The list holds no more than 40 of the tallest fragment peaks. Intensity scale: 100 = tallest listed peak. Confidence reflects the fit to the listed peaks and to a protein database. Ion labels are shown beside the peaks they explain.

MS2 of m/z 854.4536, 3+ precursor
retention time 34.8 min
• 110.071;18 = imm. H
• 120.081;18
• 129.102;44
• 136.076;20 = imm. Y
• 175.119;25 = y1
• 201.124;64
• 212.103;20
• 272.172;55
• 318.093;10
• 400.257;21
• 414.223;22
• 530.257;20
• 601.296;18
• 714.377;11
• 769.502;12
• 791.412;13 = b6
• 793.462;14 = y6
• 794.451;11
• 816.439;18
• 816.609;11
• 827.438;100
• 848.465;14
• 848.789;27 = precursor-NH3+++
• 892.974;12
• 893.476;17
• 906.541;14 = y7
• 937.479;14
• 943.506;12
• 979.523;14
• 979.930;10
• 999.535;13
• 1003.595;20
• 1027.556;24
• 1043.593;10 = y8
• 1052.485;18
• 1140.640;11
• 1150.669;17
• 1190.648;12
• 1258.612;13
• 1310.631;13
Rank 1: ALTRWYPELEQMHLIDYKVR (probable)
PTMs: none; Molecular formula: C118H181N31O31S; Mass error: +5.0 ppm; Explained intensity: 17%; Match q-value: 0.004; Species: Akkermansia muciniphila; Residues whose order the peaks leave open: A1-Y6, P7-M12, I15-V19
Probable second peptide in the scan: DDSLEFSFGAKLPVGK (2+), giving b3 318.093, y4 400.257, y10 1003.595, y11 1150.669, b12 1310.631

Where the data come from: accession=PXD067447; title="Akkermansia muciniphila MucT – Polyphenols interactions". Organism: Akkermansia muciniphila ATCC BAA-835. Recorded for this sample: strain: MucT (ATCC BAA-835); material: cells; medium: basal medium; treatment: vehicle control; time: 21 h. Proteolysis: trypsin. The spectra come from Orbitrap Exploris 480, and fragmentation was by HCD.